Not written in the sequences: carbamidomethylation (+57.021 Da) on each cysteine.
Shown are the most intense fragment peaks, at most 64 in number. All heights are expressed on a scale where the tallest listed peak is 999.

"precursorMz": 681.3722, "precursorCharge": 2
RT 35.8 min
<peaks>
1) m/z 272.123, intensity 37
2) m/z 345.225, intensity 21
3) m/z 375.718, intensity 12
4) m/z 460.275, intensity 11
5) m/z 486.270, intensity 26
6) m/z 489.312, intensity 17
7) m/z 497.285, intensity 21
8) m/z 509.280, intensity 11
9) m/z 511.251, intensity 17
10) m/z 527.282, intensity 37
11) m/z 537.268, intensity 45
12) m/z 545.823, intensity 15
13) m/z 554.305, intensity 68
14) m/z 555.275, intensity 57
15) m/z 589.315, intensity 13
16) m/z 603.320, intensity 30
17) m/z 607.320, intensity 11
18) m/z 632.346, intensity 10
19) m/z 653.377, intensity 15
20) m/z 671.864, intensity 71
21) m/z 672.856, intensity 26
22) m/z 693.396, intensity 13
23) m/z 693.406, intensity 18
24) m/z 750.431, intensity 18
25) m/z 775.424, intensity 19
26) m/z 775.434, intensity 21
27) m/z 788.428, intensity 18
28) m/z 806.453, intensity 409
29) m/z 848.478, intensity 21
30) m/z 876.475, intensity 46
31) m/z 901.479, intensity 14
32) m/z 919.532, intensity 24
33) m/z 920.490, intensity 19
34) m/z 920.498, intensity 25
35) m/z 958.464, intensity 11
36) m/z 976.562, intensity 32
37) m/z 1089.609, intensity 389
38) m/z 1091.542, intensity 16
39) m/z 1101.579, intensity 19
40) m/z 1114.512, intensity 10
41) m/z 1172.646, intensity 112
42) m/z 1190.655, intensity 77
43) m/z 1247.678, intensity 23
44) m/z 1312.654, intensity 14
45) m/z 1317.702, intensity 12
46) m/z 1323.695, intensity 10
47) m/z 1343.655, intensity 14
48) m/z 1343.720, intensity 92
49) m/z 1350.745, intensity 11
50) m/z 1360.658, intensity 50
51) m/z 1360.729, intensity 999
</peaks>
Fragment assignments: {"486.270": "y4", "775.424": "b6", "876.475": "b7 +T", "1101.579": "b9 +PQ", "848.478": "a7", "672.856": "prec-NH3++"}
Ranking:
- FRFPLNTPQNK [0.90]
Modifications: none; Error: +3.4 ppm; Share of listed intensity explained: 5%; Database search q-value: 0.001; Neutral mass: 1360.730 Da; Order taken from the database: F1-N6, P8-Q9, N10-K11

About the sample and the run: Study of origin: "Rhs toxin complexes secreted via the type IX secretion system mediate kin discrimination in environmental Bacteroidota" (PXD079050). Sample: Chryseobacterium nematophagum. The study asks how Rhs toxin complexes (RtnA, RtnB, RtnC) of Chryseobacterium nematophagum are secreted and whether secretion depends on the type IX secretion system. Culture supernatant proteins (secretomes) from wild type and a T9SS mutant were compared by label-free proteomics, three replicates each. Protease for the digest: trypsin. Acquired on timsTOF HT.